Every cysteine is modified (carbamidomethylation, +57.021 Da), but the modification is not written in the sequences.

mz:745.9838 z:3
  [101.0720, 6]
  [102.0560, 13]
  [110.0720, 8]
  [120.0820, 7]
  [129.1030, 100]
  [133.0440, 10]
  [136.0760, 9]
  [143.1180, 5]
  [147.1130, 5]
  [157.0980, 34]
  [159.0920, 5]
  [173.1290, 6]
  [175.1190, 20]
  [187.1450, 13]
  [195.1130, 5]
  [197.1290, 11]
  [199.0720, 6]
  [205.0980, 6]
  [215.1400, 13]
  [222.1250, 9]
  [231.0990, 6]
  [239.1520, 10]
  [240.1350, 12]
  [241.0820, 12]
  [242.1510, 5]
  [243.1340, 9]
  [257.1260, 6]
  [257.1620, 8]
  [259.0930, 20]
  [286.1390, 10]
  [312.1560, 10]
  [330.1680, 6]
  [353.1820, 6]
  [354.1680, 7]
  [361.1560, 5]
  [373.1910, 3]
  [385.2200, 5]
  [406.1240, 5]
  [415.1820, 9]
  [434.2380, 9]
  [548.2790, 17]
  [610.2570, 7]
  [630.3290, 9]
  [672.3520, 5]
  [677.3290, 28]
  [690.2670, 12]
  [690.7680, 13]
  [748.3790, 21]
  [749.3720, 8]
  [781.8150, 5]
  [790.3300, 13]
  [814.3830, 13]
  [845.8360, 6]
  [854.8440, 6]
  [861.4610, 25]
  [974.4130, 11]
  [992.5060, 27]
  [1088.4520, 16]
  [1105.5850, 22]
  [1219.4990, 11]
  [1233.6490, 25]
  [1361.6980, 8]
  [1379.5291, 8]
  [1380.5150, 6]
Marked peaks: 175.12 = y1 +R, 434.24 = y4 +GTT, 548.28 = y5 +N, 677.33 = y6 +E, 814.38 = y7 +H, 974.41 = y8 +C, 1088.45 = y9 +N, 1219.50 = y10 +M, 610.26 = y10(2+), 1379.53 = y11 +C, 690.27 = y11(2+), 790.33 = y13(2+) +SL, 854.84 = y14(2+) +E, 157.10 = b2 +GV, 286.14 = b3 +E, 415.18 = b4 +E, 781.82 = y13-17(2+), 845.84 = y14-18(2+), 129.10 = a2, 215.14 = int(EI-28), 231.10 = int(EE-28), 241.08 = int(EE-18), 243.13 = int(EI), 259.09 = int(EE), 312.16 = int(IES-18), 330.17 = int(IES), 361.16 = int(SLC), 406.12 = int(CMN), 102.06 = imm E, 110.07 = imm H, 133.04 = imm C(cam), 690.77 = y11(2+) isotope
Peptide matches: {"GVEEIESLCMNCHENGTTR": "99%"}
Modifications: only the fixed ones | Error: -2.6 ppm | Explained intensity: 60% | Cleavages seen: 14 of 18 | Taxon: Neurospora crassa | Observed mass: 2234.930 Da | Residues whose order the peaks leave open: G1-V2, S7-L8, G16-T18

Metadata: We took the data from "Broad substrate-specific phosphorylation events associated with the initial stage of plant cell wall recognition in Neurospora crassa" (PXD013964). Sample origin: Neurospora crassa. Sample conditions: strain: FGSC 2489; genotype: wild type; medium: Vogel's salts, pre-grown on 2% sucrose; treatment: D-xylose; dose: 2 mM; time: 2 minute. The protein sample was treated with trypsin for digestion. Measurements were performed with Q Exactive as the instrument.